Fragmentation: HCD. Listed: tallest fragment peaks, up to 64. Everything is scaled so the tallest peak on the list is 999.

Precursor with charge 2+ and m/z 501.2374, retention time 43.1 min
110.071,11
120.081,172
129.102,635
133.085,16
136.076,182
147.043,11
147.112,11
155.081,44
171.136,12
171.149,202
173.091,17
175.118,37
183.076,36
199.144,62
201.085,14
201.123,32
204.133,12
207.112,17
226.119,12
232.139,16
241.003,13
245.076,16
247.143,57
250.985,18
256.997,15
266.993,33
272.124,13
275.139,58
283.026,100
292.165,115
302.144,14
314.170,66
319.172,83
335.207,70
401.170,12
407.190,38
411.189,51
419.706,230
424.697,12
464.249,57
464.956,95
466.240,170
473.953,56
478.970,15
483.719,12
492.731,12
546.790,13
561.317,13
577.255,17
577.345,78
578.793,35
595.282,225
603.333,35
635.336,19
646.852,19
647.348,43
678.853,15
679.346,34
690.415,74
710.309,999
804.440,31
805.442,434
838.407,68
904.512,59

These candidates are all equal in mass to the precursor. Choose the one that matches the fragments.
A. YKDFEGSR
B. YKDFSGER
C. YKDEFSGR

(C)
b and y ions that find a matching peak: 8 for A, 7 for B and 10 for C.

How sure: confident
Labelled peaks: 120.081 -> imm F, 136.076 -> imm Y, 175.118 -> y1+, 232.139 -> y2+, 245.076 -> internal DE, 275.139 -> b2-NH3+, 292.165 -> b2+, 302.144 -> y3-NH3+, 319.172 -> y3+, 407.190 -> b3+, 411.189 -> y7-NH3++, 419.706 -> y7++, 466.240 -> y4+, 595.282 -> y5+, 710.309 -> y6+, 838.407 -> y7+